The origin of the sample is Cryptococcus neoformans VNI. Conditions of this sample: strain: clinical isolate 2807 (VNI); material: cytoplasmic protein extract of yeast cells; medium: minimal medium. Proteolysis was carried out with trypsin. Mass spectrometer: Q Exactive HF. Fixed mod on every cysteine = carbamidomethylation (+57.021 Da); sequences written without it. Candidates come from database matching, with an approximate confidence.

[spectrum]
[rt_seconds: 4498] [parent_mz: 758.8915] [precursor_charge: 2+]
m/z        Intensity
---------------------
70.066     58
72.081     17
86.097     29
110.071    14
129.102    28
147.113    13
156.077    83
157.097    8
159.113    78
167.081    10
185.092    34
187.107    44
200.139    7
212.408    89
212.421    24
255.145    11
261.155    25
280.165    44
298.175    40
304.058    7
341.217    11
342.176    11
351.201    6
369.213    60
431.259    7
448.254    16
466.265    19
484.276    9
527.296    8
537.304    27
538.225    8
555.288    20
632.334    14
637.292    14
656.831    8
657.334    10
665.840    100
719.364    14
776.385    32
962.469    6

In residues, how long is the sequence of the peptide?
It has 16 residues.

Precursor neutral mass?
1515.768 Da. Working: subtract the proton mass 1.00728 from the m/z, then multiply by 2.

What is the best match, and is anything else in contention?
SVPSLAWGSGSGGINK (99%)

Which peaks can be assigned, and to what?
665.840 (y14++) | 159.113 (a2) | 369.213 (int PSLA) | 70.066 (immonium P) | 187.107 (b2) | 280.165 (int PSL-H2O) | 298.175 (int PSL) | 185.092 (int PS) | 776.385 (y9) | 86.097 (immonium L/I) | 129.102 (y1-H2O) | 537.304 (b6-H2O) | 261.155 (y2) | 555.288 (int PSLAW) | 466.265 (b5-H2O) | 72.081 (immonium V) | 719.364 (y8) | 632.334 (y7) | 147.113 (y1) | 342.176 (int GGIN) | 657.334 (y14-H2O++ iso1) | 167.081 (int PS-H2O) | 484.276 (b5) | 157.097 (int PS-CO) | 656.831 (y14-H2O++) | 431.259 (y4) | 962.469 (y10)